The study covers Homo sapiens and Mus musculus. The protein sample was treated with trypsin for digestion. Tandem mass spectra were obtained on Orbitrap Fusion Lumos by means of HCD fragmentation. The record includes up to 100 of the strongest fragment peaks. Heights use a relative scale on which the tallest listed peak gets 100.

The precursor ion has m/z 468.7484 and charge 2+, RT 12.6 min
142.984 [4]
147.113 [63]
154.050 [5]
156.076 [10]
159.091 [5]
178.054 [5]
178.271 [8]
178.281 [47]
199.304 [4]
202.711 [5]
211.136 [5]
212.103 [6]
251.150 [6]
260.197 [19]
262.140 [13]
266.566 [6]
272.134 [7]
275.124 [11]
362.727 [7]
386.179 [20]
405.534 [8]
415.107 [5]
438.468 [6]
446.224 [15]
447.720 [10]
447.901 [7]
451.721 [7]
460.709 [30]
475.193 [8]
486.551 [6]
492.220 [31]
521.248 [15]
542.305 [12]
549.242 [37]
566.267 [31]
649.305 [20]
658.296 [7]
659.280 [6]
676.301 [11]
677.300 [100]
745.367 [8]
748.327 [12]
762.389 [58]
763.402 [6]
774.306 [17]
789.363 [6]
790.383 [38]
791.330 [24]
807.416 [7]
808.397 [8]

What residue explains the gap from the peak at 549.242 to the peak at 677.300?
That is a gap of 128.058, so it matches glutamine (Q) (residue mass 128.059).

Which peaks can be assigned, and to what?
147.113 y1 | 260.197 y2 | 272.134 b2 | 275.124 b4++ | 386.179 b3 | 521.248 a4 | 549.242 b4 | 649.305 a5 | 677.300 b5 | 762.389 a6 | 790.383 b6

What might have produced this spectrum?
1. RDNYQIK 95%

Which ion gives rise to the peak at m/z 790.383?
The ion at m/z 790.383 is b6, corresponding to the first 6 residues (RDNYQI), charge 1+.

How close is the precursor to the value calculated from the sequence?
The mass error is -0.2 ppm, as the calculated m/z is 468.7485.

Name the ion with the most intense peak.
The ion observed at m/z 677.300 is b5. It represents the first 5 residues (RDNYQ), charge 1+.